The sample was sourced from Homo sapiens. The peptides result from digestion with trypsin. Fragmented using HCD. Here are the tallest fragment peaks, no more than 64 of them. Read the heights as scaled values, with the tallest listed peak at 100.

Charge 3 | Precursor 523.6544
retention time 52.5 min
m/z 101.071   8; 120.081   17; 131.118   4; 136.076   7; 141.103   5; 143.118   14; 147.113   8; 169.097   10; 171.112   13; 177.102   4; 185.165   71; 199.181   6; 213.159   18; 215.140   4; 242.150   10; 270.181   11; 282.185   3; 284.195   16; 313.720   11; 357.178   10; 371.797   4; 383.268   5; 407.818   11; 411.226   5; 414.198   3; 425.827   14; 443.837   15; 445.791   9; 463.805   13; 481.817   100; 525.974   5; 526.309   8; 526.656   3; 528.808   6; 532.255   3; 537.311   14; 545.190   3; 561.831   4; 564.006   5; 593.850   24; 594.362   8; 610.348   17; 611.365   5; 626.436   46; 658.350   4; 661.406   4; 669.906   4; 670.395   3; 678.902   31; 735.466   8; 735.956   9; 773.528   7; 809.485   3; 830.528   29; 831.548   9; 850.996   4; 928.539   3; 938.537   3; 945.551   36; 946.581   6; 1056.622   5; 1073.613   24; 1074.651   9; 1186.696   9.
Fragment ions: 147.113 is y1 +K, 626.436 is y5, 313.720 is y5 2+, 830.528 is y7 +GF, 945.551 is y8 +D, 1073.613 is y9 +Q, 537.311 is y9 2+, 1186.696 is y10 +L, 593.850 is y10 2+, 678.902 is y12 2+ +GI, 213.159 is b2 +VI, 270.181 is b3 +G, 383.268 is b4 +I, 928.539 is y8-NH3, 669.906 is y12-H2O 2+, 670.395 is y12-NH3 2+, 185.165 is a2, 143.118 is int(IG-CO), 171.112 is int(IG), 242.150 is int(LQ), 284.195 is int(IGI), 357.178 is int(LQD), 414.198 is int(LQDG), 101.071 is imm Q, 120.081 is imm F
Potential peptides:
  VIGILQDGFPIRIK (0.99)
Modified residues: none | Formula: C74H125N19O18 | Calculated mass: 1567.9450 Da | Explained intensity: 55% | Organism: Homo sapiens | Observed mass: 1567.941 Da